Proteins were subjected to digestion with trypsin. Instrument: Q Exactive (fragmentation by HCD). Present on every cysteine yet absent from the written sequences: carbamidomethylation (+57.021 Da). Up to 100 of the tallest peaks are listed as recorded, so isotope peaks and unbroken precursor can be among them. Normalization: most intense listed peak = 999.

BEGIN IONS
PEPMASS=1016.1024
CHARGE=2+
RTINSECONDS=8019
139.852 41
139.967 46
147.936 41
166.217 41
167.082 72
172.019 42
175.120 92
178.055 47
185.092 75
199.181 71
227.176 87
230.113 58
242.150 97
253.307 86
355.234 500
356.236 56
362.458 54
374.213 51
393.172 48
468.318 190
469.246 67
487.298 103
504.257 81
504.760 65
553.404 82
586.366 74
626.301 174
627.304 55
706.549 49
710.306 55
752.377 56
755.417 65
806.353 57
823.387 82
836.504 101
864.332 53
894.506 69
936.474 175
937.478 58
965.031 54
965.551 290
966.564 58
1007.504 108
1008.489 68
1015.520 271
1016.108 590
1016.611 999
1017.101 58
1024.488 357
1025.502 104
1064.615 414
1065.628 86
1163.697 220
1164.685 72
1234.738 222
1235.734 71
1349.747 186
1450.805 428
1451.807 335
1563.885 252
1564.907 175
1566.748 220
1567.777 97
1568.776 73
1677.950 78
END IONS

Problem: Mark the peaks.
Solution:
175.120,y_1
374.213,y_3
487.298,y_4
586.366,y_5
836.504,y_7
965.551,y_8
1064.615,y_9
1163.697,y_10
1234.738,y_11
1349.747,y_12
1450.805,y_13
1563.885,y_14
227.176,b_2
355.234,b_3
468.318,b_4
894.506,y_16-NH3++
199.181,a_2
1016.108,p++
242.150,LQ internal
356.236,b_3 iso1
1016.611,p++ iso1
1065.628,y_9 iso1
1235.734,y_11 iso1
1451.807,y_13 iso1

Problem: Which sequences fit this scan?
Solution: LLQILTDAVVEHLVLQAR
Assignment confidence: 99%
Alternatives: none in contention